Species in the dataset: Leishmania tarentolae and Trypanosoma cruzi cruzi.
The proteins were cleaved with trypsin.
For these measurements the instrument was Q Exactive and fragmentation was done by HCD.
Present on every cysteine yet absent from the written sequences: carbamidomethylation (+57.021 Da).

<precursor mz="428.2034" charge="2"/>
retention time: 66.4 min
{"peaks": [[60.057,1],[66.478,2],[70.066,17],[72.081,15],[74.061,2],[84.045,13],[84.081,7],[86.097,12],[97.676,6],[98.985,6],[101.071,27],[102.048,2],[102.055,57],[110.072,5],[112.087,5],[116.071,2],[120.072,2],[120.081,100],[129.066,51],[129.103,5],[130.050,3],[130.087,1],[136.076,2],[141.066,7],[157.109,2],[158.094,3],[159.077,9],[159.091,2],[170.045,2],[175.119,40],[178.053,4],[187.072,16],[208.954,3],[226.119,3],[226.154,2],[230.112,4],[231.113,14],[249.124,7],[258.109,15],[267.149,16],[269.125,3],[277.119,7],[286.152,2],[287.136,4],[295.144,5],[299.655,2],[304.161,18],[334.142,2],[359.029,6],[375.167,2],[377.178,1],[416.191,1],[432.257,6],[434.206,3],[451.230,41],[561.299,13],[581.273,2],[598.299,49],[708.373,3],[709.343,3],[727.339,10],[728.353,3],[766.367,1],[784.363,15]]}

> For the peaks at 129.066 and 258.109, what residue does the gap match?
They sit 129.043 apart, and that matches glutamate (E) (residue mass 129.043).

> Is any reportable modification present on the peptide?
None.

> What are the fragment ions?
mz,ion
175.119,y1 +R
304.161,y2 +E
451.230,y3 +F
598.299,y4 +F
299.655,y4++
727.339,y5 +E
784.363,y6 +G
129.066,b2 +AG
258.109,b3 +E
157.109,y1-H2O
158.094,y1-NH3
286.152,y2-H2O
287.136,y2-NH3
434.206,y3-NH3
581.273,y4-NH3
101.071,a2
230.112,a3
159.077,int. GE-CO
187.072,int. GE
249.124,int. EF-CO
267.149,int. FF-CO
277.119,int. EF
295.144,int. FF
334.142,int. GEF
84.045,imm(E-H2O)
102.055,imm(E)
112.087,imm(R-NH3)
120.081,imm(F)

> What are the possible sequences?
1. AGEFFER, probability 99%

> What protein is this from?
thioredoxin-dependent peroxiredoxin (LtaPh_2300500, A0A640KHY3, Leishmania tarentolae), residues 219 to 225.

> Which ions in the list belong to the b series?
b2 and b3.